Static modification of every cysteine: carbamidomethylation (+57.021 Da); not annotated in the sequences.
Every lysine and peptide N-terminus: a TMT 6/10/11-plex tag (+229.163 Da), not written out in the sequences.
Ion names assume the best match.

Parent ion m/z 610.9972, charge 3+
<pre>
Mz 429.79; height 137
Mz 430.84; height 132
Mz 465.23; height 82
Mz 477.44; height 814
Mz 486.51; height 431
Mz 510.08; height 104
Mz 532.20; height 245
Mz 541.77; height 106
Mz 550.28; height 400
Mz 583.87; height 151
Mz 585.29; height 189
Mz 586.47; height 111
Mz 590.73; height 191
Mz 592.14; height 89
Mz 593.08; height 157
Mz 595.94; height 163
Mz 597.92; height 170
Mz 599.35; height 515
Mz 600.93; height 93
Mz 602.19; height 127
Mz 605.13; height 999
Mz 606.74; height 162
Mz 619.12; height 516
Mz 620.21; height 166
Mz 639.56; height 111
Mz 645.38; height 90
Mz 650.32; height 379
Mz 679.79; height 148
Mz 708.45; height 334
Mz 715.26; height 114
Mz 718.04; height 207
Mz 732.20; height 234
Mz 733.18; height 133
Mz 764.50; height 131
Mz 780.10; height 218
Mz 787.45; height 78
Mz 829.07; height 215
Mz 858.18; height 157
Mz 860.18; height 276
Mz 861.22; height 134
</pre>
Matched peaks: b7-H2O++ = 477.44 | b7++ = 486.51 | y4 = 532.20 | b8++ = 550.28 | precursor-H2O+++ = 605.13 | b9++ = 606.74 | y5 = 619.12 | y5 isotope = 620.21 | b10++ = 650.32 | y6 = 732.20 | y6 isotope = 733.18 | b12++ = 764.50 | b13++ = 829.07 | b6 = 858.18 | y7 = 860.18 | y7 isotope = 861.22
Assignment: NLENGTLQLSDLER (90%)
Monoisotopic mass: 1829.9686 Da | Share of listed intensity explained: 59% | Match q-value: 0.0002 | Source protein: Serine/threonine-protein kinase 24 (Stk24, Q99KH8) | Residues: 336-349 | Observed mass: 1829.970 Da | Residues whose order the peaks leave open: N1-T6, D11-L12

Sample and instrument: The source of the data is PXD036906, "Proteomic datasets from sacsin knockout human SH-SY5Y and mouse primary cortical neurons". Source organism: Mus musculus. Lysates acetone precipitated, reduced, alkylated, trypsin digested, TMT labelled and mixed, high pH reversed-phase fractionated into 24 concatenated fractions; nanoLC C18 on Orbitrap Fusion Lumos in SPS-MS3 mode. Proteolysis: trypsin. Fragmentation was carried out by CID. Fragment m/z values are accurate only to about 0.5.